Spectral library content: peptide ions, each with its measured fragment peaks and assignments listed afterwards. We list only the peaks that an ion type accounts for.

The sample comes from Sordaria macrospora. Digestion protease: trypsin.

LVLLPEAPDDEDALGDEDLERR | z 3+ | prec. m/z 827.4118
2041.893 (1.000) = y18
213.160 (0.310) = b2
326.243 (0.245) = b3
1815.797 (0.141) = y16
1744.756 (0.132) = y15
185.165 (0.098) = a2
1173.580 (0.081) = y10
1417.643 (0.080) = y12
1532.686 (0.060) = y13
2023.861 (0.053) = y18-H2O
817.418 (0.049) = y6
298.139 (0.044) = int(PEA)
227.102 (0.043) = int(PE)
573.347 (0.038) = y4
625.244 (0.032) = int(PEAPDD)
199.180 (0.026) = int(LL-CO)
411.332 (0.024) = a4
331.221 (0.022) = y2
227.176 (0.021) = int(LL)
199.108 (0.018) = int(PE-CO)
572.182 (0.017) = int(PDDED)
439.327 (0.013) = b4
1077.993 (0.011) = y19^2
Confidence in the match: near certain

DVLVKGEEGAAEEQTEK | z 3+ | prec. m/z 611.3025
187.108 (1.000) = a2
129.102 (0.411) = y1-H2O
834.384 (0.345) = y7
215.103 (0.318) = b2
763.343 (0.253) = y6
634.301 (0.232) = y5
147.113 (0.121) = y1
377.204 (0.120) = y3
962.436 (0.106) = y9
328.185 (0.105) = b3
505.259 (0.101) = y4
703.329 (0.070) = y13^2
173.091 (0.070) = int(AE-CO)
1277.550 (0.068) = y12
130.086 (0.058) = y1-NH3
201.087 (0.058) = int(AE)
694.816 (0.040) = y13-NH3^2
258.145 (0.034) = y2-H2O
276.155 (0.033) = y2
Confidence in the match: near certain